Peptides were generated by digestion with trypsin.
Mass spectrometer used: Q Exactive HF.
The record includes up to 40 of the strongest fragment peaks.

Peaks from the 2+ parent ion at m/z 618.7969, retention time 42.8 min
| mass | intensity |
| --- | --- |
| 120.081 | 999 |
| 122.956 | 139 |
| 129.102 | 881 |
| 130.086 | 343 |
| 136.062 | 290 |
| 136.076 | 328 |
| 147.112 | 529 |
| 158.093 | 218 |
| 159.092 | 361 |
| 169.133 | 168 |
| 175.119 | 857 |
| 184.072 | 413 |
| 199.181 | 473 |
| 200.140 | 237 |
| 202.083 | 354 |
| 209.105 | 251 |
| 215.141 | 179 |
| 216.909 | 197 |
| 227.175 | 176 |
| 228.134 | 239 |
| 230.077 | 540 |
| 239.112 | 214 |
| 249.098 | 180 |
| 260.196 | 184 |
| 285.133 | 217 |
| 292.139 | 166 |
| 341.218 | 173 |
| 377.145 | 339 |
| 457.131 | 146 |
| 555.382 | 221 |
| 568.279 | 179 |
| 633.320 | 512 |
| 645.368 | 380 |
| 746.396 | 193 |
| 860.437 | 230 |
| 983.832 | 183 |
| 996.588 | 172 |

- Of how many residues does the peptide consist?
  Residues: 11.

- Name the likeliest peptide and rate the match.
  NDFNITNAAEK (confidence 99%)

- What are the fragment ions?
  immonium F 120.08
y1-H2O 129.10
y1-NH3 130.09
y1 147.11
a2 202.08
b2 230.08
b3 377.15
y6 633.32
y7 746.40
y8 860.44

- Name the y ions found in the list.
  y1, y6, y7 and y8.

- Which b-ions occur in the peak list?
  b2 and b3.

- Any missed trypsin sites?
  It has none.

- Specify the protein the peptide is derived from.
  Cys regulon transcriptional activator ( LysR-family transcriptional regulator) (cysB, B4F187, Proteus mirabilis), residues 15 to 25.